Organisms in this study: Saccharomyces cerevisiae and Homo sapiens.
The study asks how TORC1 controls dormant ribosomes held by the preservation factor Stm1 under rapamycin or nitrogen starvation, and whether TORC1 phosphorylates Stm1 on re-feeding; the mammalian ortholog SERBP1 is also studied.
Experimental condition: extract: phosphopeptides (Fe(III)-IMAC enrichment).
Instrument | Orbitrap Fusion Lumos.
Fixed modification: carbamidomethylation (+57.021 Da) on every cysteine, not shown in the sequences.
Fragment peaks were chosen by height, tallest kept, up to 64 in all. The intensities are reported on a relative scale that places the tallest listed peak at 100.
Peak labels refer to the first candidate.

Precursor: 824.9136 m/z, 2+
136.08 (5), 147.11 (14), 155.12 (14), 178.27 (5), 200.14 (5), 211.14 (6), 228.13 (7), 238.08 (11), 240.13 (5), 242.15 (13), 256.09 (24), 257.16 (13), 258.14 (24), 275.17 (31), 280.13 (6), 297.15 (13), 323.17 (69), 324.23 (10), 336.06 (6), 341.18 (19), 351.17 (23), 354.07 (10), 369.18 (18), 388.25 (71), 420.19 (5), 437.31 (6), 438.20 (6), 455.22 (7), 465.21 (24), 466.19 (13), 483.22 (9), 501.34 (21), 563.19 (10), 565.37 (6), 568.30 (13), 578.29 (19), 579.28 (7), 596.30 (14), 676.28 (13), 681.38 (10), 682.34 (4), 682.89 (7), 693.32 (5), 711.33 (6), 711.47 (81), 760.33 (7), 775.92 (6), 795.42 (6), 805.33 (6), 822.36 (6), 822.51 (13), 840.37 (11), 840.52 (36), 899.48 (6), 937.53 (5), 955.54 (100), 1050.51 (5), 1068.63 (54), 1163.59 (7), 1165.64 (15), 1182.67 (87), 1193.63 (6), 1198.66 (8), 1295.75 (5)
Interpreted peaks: 147.11 = y(1)+ | 275.17 = y(2)+ | 388.25 = y(3)+ | 501.34 = y(4)+ | 711.47 = y(6)+ | 840.52 = y(7)+ | 955.54 = y(8)+ | 1068.63 = y(9)+ | 1182.67 = y(10)+ | 1295.75 = y(11)+ | 354.07 = b(3)+ | 257.16 = y(2)-H2O+ | 258.14 = y(2)-NH3+ | 822.51 = y(7)-H2O+ | 937.53 = y(8)-H2O+ | 1165.64 = y(10)-NH3+ | 682.89 = y(12)-H3PO4++ | 256.09 = b(3)-H3PO4+ | 336.06 = b(3)-H2O+ | 369.18 = b(4)-H3PO4+ | 483.22 = b(5)-H3PO4+ | 563.19 = b(5)-H2O+ | 596.30 = b(6)-H3PO4+ | 711.33 = b(7)-H3PO4+ | 840.37 = b(8)-H3PO4+ | 1050.51 = b(10)-H3PO4+ | 1163.59 = b(11)-H3PO4+ | 775.92 = p-H3PO4++ | 200.14 = internal IN-CO | 211.14 = internal PL | 228.13 = internal IN | 242.15 = internal IQ | 324.23 = internal PLI | 437.31 = internal PLII | 455.22 = internal LDEP | 565.37 = internal PLIIQ
Possible peptides: {"EGS(+79.97)INLDEPLIIQK": 0.99}
Formula: C69H118N17O27P
Theoretical neutral mass: 1647.8121 Da
Error: +0.4 ppm
Matched intensity: 70%
Bonds covered: 10 of 13
Measured neutral mass: 1647.813 Da
Order not shown by the fragments: E1-S3, P9-L10